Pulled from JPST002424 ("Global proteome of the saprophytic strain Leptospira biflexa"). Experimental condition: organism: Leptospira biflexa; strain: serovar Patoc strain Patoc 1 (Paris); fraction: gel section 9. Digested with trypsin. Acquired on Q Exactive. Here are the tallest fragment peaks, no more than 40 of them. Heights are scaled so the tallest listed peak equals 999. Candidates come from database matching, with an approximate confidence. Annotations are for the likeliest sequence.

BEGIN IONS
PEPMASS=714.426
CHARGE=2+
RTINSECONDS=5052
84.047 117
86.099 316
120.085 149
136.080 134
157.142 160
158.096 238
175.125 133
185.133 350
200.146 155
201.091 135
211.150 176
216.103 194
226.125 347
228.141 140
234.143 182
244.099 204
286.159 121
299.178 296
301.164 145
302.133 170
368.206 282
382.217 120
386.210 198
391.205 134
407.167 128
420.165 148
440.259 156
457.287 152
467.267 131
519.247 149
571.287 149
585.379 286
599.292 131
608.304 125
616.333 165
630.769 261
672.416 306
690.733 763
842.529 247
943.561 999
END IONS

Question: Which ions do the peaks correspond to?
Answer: y9+ at 943.561, b2+ at 185.133, immonium L/I at 86.099, y6+ at 672.416, b3+ at 299.178, y5+ at 585.379, b4-H2O+ at 368.206, y8+ at 842.529, y1-NH3+ at 158.096, b4+ at 386.210, PL internal at 211.150, IN-CO internal at 200.146, IN internal at 228.141, y1+ at 175.125, b5-H2O+ at 467.267

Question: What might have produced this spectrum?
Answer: AINSVTGLSPLLSR
Probability: 0.99

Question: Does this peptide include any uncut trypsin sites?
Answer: Count: 0.

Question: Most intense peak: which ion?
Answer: m/z 943.561 represents y9+, namely the last 9 residues (TGLSPLLSR), charge 1+.